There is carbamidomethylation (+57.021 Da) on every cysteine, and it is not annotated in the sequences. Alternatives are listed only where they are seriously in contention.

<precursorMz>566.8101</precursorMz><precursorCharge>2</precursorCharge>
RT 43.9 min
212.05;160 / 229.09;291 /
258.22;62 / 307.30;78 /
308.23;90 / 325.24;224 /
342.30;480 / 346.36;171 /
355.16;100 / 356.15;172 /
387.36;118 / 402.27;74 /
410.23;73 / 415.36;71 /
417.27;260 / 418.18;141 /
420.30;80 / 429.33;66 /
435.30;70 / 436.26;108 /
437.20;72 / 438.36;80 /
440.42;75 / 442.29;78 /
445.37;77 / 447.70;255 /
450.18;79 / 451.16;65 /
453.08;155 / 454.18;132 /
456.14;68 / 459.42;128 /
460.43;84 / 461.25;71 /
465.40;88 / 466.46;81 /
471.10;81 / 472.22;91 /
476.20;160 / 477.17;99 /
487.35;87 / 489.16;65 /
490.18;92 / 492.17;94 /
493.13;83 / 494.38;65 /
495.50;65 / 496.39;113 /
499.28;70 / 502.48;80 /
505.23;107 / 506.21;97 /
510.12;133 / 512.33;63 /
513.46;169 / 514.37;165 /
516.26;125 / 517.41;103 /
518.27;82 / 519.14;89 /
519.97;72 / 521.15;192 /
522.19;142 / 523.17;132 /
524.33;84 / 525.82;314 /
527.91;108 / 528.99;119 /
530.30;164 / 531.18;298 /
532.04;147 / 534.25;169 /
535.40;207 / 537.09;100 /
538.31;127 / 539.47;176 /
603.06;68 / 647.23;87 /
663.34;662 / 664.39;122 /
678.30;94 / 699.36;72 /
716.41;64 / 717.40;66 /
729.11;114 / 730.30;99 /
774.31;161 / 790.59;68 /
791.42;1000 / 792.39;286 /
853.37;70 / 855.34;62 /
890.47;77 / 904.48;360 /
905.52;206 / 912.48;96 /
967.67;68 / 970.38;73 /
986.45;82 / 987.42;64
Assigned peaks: 417.27 = y(4); 663.34 = y(6); 791.42 = y(7); 904.48 = y(8); 229.09 = b(2); 342.30 = b(3); 716.41 = b(6); 986.45 = b(9); 258.22 = y(2)-NH3; 212.05 = b(2)-NH3; 325.24 = b(3)-NH3; 699.36 = b(6)-NH3; 442.29 = a(4); 664.39 = y(6) isotope; 792.39 = y(7) isotope; 905.52 = y(8) isotope; 987.42 = b(9) isotope
Proposed peptide: NNIQVFAAQK [98%]
Modifications: none
Molecular formula: C50H81N15O15
Calculated monoisotopic mass: 1131.6037 Da
Bonds covered: 5 of 9
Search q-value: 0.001
Protein match: Acyl-coenzyme A oxidase (Acox3, B7Z028)
Protein positions: 575-584
Organism: Drosophila melanogaster
Observed mass: 1131.606 Da
Order not shown by the fragments: V5-F6, A7-Q9

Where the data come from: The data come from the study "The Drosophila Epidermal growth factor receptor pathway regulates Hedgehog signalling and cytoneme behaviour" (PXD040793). Sample species: Drosophila melanogaster. Sample details: material: whole larvae; genotype: act-Gal4, Gal80ts > UAS-Ihog-RFP; treatment: RFP-Trap pull-down of Ihog-RFP; time: 18 h transgene expression; extract: RFP-Trap immunoprecipitate. The proteins underwent trypsin digestion. Precursors were fragmented using CID; instrument: LTQ Orbitrap Velos. Fragment m/z values are accurate only to about 0.5.